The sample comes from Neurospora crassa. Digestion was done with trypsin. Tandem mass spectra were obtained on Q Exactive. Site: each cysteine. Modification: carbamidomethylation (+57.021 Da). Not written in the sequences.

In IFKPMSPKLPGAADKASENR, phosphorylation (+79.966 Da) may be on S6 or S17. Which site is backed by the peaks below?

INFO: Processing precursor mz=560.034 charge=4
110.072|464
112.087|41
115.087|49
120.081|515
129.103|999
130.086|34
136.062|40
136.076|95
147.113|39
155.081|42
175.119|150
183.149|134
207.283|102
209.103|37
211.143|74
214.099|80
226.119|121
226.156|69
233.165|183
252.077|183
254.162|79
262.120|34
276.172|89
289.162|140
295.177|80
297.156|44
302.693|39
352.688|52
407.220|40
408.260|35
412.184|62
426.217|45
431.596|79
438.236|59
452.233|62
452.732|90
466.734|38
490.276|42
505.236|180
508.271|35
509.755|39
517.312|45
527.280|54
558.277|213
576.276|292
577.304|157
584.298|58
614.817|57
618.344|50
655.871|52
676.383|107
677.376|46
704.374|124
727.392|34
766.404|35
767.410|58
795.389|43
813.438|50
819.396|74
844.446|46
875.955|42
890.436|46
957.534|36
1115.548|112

The signal assigned to y4 at 505.236, y11^2 at 558.277 and y5 at 576.276 is compatible with S6 and not with S17. IFKPMS[+79.9663]PKLPGAADKASENR, modified at S6.

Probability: 99%
Annotation: 120.081 [imm. F], 576.276 [y5], 558.277 [y11^2], 233.165 [a2], 505.236 [y4], 175.119 [y1], 289.162 [y2], 704.374 [y6], 226.119 [internal-PGA], 1115.548 [y11], 819.396 [y7], 412.184 [internal-PGAAD], 614.817 [y12^2], 352.688 [y6^2], 890.436 [y8], 426.217 [b11^3], 297.156 [internal-PGAA], 875.955 [y17-H3PO4^2], 112.087 [imm. R-NH3], 407.220 [b10^3], 509.755 [y10^2], 727.392 [y14^2]